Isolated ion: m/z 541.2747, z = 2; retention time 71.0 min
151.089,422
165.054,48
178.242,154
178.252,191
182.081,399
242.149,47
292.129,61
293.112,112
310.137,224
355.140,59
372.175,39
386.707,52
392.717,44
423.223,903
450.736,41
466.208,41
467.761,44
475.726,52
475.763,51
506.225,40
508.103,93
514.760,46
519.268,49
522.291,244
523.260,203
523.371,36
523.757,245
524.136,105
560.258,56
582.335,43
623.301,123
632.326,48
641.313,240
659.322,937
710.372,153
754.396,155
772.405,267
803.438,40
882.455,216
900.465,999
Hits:
  EEISTVLQY | confident
Modifications: none
Calculated mass: 1080.5339 Da
Precursor mass error: +0.9 ppm
Intensity explained: 69%
Cleavages seen: 5 of 8
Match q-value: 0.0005
Source protein: Nuclear pore complex protein Nup205 (NUP205, Q92621)
Species: Homo sapiens
Neutral mass: 1080.535 Da
Fragment ions: b8 at 900.465, b6 at 659.322, y3 at 423.223, y1 at 182.081, b7 at 772.405, y4 at 522.291, b6-H2O at 641.313, y2 at 310.137, b8-H2O at 882.455, b7-H2O at 754.396, y6 at 710.372, y2-NH3 at 293.112, y2-H2O at 292.129, b5 at 560.258, int LQ at 242.149, b3 at 372.175

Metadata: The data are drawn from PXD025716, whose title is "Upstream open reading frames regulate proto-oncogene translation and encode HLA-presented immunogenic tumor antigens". The sample material stems from Homo sapiens. No protease digestion was performed before the peptides were measured. Peptides were fragmented with CID.